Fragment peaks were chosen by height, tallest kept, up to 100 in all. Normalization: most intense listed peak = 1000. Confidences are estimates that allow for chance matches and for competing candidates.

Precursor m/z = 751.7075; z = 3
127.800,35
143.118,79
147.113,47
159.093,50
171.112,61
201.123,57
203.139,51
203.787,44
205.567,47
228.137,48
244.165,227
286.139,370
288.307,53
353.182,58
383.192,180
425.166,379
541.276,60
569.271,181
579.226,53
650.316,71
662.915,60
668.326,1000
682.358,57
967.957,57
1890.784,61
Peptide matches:
- GLDIPAVDWIVQYDPPDDPK [highly likely, 90%]
Mods: none
Calculated monoisotopic mass: 2252.1001 Da
Intensity explained: 80%
Order not fixed by the main ion series: G1-L2, I4-D14, P15-D18
What each peak is: 668.326 (y(6)+), 425.166 (internal DPPD), 286.139 (b(3)+), 244.165 (y(2)+), 569.271 (internal PAVDW), 383.192 (internal PAVD), 143.118 (a(2)+), 650.316 (y(6)-H2O+), 171.112 (b(2)+), 682.358 (internal PAVDWI), 159.093 (imm. W), 147.113 (y(1)+)

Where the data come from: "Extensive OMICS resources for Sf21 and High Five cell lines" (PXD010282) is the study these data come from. The study covers Spodoptera frugiperda and Trichoplusia ni. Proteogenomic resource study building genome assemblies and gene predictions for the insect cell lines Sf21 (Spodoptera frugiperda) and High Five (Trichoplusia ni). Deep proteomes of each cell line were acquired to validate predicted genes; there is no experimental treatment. Recorded for this sample: strain: High Five; material: cells; extract: tryptic peptides, high pH reversed-phase prefractionated; method: MaxQuant Andromeda peak list, HCD FTMS. Protease: trypsin. Fragment peaks have been charge-reduced to 1+ wherever their charge could be determined.